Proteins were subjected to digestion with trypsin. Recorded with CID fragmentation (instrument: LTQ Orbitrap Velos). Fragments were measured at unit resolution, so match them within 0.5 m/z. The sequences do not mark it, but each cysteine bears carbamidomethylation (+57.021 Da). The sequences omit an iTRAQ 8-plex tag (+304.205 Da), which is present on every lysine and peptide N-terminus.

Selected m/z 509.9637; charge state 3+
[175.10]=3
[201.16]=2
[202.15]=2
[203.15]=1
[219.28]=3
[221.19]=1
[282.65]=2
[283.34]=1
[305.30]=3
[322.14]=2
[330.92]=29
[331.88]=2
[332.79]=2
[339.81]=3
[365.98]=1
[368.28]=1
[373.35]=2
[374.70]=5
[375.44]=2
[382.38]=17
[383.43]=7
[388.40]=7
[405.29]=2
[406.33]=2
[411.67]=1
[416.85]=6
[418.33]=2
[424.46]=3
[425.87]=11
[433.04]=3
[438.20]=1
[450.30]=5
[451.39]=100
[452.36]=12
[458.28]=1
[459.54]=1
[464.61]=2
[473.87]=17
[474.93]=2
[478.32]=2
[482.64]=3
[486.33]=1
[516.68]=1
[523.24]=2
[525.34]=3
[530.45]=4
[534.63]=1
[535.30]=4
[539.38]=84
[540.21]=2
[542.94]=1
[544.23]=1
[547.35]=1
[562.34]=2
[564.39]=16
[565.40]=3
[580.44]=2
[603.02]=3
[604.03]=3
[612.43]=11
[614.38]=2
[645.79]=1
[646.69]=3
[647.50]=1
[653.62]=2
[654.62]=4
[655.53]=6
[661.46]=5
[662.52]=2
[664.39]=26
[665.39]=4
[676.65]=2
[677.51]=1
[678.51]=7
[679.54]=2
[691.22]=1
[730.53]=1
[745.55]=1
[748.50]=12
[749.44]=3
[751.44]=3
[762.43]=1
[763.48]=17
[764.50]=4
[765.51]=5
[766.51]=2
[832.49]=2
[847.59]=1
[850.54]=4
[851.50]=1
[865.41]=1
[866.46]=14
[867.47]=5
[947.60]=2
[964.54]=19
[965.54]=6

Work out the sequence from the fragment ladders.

The neutral mass is 1526.869 Da for the 3+ precursor at m/z 509.9637.

y ions: C-terminus first, starting mass water plus a proton (19.018):
y1 451.39: +432.37 = K(+304.21)
y2 564.39: +113.00 = L/I
y3 678.51: +114.12 = N
y4 765.51: +87.00 = S
Subtract the last y ion from the whole peptide (MH+): 762.37 = a gap, left open

With a proton (1.007) as the starting point, the b ladder from the N-terminus reads:
b1 406.33: +405.32 = T with the terminal +304.21
b2 535.30: +128.97 = E
b3 664.39: +129.09 = E
b4 763.48: +99.09 = V
b5 850.54: +87.06 = S
b6 964.54: +114.00 = N
Remaining mass between the last b ion and MH+ - H2O: 545.33 = a gap consistent with K(+304.21) + L/I

The matched sequence, TEEVSNLK, has a theoretical mass of 1526.877 Da. These steps cannot tell L from I.

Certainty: almost certain, 99%
Identified fragments:
  451.39 y1
  564.39 y2
  678.51 y3
  339.81 y3²⁺
  765.51 y4
  433.04 y5²⁺
  406.33 b1
  535.30 b2
  664.39 b3
  763.48 b4
  382.38 b4²⁺
  850.54 b5
  425.87 b5²⁺
  964.54 b6
  539.38 b7²⁺
  661.46 y3-NH3
  748.50 y4-NH3
  473.87 b6-H2O²⁺
  452.36 y1 13C
  565.40 y2 13C
  662.52 y3-NH3 13C
  665.39 b3 13C
  679.54 y3 13C
  749.44 y4-NH3 13C
  764.50 b4 13C
  766.51 y4 13C
  851.50 b5 13C
  965.54 b6 13C